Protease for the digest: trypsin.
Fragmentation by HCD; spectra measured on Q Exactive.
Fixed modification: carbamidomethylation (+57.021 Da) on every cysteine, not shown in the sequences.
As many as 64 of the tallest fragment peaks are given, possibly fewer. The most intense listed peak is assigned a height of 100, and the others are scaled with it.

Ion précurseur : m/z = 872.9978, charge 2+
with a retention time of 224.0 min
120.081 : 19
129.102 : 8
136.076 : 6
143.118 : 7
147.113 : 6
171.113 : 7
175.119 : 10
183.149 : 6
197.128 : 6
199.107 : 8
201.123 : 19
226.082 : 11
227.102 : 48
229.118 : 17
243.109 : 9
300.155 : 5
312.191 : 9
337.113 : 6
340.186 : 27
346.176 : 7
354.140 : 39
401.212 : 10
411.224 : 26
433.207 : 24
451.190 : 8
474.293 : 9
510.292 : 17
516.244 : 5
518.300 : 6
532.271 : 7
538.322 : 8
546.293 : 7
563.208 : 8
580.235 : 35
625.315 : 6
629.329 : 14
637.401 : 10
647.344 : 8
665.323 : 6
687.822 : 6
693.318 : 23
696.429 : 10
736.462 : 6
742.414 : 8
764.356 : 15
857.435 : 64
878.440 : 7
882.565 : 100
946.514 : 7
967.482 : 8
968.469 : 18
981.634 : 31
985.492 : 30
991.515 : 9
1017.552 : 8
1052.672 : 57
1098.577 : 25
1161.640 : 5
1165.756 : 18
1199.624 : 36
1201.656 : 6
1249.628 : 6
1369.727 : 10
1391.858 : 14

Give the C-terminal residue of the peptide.
Lysine, i.e. K.

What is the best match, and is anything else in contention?
(pyro)-QNQPEIAVPVLVEVVK
Estimated confidence: 99%
Other contenders: -

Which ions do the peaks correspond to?
y1-H2O (129.102), y1 (147.113), b2 (226.082), b3-NH3 (337.113), internal PEI (340.186), b3 (354.140), internal PEIA (411.224), b4 (451.190), y4 (474.293), internal PEIAV (510.292), internal PVLVE (538.322), b5-NH3 (563.208), b5 (580.235), a6 (665.323), b6 (693.318), y13++ (696.429), b7 (764.356), y8 (882.565), y9 (981.634), y10 (1052.672), y11 (1165.756), y13 (1391.858)

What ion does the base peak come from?
You are looking at y8 at m/z 882.565, which corresponds to the last 8 residues (PVLVEVVK), charge 1+.

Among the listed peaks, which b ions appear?
b2, b3, b4, b5, b6 and b7.